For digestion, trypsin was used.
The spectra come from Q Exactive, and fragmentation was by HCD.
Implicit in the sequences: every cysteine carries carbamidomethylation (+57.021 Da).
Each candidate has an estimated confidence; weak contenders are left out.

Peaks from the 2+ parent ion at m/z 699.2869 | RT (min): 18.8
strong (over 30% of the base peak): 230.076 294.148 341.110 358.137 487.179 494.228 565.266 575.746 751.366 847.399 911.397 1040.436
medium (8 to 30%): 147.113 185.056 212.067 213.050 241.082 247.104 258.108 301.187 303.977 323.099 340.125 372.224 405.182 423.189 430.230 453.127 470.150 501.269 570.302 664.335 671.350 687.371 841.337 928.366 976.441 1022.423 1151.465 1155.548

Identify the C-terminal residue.
K, that is, lysine.

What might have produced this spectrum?
DNQECSVAAEM(+15.99)K, probability 0.99

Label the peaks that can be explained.
147.113,y1
212.067,b2-H2O
213.050,b2-NH3
230.076,b2
258.108,internal QE
294.148,y2
340.125,b3-H2O
341.110,b3-NH3
358.137,b3
405.182,y3-H2O
423.189,y3
430.230,y4-CH4SO
470.150,b4-NH3
487.179,b4
494.228,y4
501.269,y5-CH4SO
565.266,y5
575.746,y10-H2O^2
664.335,y6
687.371,y7-CH4SO
751.366,y7
847.399,y8-CH4SO
911.397,y8
976.441,y9-CH4SO
1022.423,y9-H2O
1040.436,y9
1151.465,y10-NH3

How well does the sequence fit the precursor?
The error is -0.5 ppm, given a calculated m/z of 699.2872.

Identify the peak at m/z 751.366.
The ion observed at m/z 751.366 is y7. It represents the last 7 residues (SVAAEMK), charge 1+.

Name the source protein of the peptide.
Fetal and adult testis-expressed transcript protein homolog (FATE1, Q95LA0), residues 28 to 39.